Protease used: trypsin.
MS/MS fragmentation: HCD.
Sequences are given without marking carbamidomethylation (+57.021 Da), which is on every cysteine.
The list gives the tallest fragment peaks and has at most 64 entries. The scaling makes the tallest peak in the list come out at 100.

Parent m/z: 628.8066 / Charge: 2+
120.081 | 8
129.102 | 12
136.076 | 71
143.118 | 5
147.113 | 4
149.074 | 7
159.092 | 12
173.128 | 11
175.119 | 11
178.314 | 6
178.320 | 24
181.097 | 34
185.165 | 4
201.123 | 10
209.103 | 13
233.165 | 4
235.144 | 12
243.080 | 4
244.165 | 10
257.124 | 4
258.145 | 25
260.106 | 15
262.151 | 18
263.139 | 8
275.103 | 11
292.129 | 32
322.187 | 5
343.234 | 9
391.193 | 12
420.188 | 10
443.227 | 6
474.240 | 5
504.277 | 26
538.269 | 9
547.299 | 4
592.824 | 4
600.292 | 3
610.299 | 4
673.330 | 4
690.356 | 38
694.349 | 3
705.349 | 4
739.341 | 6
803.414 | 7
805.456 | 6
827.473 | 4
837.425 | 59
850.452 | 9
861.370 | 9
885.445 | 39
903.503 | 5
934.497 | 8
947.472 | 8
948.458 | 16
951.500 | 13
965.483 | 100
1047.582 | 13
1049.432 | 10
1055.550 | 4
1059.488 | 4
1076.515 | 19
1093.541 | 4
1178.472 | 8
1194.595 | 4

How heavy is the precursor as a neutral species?
1255.599 Da, found by subtracting 1.00728 from the m/z and multiplying the difference by 2.

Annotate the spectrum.
m/z 175.119: y1 +R
m/z 262.151: y2 +S
m/z 391.193: y3 +E
m/z 504.277: y4 +L
m/z 690.356: y5 +W
m/z 837.425: y6 +F
m/z 965.483: y7 +Q
m/z 1093.541: y8 +Q
m/z 292.129: b2 +YQ
m/z 420.188: b3 +Q
m/z 673.330: y5-NH3
m/z 947.472: y7-H2O
m/z 948.458: y7-NH3
m/z 474.240: y7-H2O 2+
m/z 1076.515: y8-NH3
m/z 538.269: y8-H2O 2+
m/z 275.103: b2-NH3
m/z 257.124: internal-QQ
m/z 120.081: F immonium
m/z 136.076: Y immonium
m/z 159.092: W immonium

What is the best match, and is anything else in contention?
YQQFWLESR
Certainty: secure

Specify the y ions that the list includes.
y1, y2, y3, y4, y5, y6, y7 and y8.